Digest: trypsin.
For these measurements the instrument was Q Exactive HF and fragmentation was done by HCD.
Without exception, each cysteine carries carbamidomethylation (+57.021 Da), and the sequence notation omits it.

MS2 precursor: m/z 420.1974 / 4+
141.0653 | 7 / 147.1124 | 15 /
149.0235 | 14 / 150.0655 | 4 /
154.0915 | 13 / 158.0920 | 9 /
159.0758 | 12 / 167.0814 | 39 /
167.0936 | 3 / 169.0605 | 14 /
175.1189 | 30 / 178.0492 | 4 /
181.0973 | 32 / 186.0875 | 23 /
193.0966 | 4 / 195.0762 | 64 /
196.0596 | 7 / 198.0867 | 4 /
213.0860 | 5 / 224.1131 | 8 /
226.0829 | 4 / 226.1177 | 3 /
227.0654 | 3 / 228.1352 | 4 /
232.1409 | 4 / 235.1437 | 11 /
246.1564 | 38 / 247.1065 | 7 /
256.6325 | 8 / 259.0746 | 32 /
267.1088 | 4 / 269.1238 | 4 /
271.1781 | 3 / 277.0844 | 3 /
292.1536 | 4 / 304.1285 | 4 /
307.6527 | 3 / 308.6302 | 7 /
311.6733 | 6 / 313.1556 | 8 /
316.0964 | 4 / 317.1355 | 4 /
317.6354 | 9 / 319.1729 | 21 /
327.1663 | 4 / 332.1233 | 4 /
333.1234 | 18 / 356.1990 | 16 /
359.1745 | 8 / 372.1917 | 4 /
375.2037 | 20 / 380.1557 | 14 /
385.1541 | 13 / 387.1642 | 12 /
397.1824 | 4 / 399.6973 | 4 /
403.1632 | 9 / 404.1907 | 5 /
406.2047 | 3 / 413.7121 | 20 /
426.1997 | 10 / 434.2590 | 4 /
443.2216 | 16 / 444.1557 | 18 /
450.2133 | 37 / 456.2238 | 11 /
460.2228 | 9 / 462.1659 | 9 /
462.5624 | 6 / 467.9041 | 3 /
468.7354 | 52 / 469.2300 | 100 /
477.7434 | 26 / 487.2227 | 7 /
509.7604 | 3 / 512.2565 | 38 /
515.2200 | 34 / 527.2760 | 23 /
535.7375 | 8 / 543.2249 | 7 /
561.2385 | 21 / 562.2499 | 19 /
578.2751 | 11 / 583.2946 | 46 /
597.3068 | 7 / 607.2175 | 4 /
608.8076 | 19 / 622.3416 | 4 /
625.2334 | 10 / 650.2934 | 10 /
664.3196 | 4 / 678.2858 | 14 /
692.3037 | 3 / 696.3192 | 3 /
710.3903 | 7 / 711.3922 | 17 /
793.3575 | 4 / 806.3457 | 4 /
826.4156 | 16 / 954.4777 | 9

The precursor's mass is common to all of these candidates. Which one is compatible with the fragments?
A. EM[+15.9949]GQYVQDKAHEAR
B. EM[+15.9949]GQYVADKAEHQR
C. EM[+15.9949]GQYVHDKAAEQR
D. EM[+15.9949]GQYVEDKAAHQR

Answer: A

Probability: 99%
Peak assignments: 158.0920 is y1-NH3; 175.1189 is y1; 186.0875 is int GQ; 213.0860 is b2-CH4SO; 228.1352 is int VQ; 246.1564 is y2; 256.6325 is y4²⁺; 259.0746 is b2-H2O; 267.1088 is int HE; 277.0844 is b2; 292.1536 is y5²⁺; 316.0964 is b3-H2O; 333.1234 is int M[+15.9949]GQ; 356.1990 is y6²⁺; 375.2037 is y3; 406.2047 is y10³⁺; 413.7121 is y7²⁺; 444.1557 is b4-H2O; 462.1659 is b4; 467.9041 is y12³⁺; 468.7354 is y8-H2O²⁺; 469.2300 is y8-NH3²⁺; 477.7434 is y8²⁺; 512.2565 is y4; 527.2760 is y9²⁺; 583.2946 is y5; 607.2175 is b5-H2O; 608.8076 is y10²⁺; 625.2334 is b5; 664.3196 is y11-NH3²⁺; 711.3922 is y6; 826.4156 is y7; 954.4777 is y8
Probable co-eluting peptide: DRDQYQMSGR [z=3] - 232.1409 is y2; 319.1729 is y3; 387.1642 is b3; 450.2133 is y4; 515.2200 is b4; 578.2751 is y5; 678.2858 is b5; 806.3457 is b6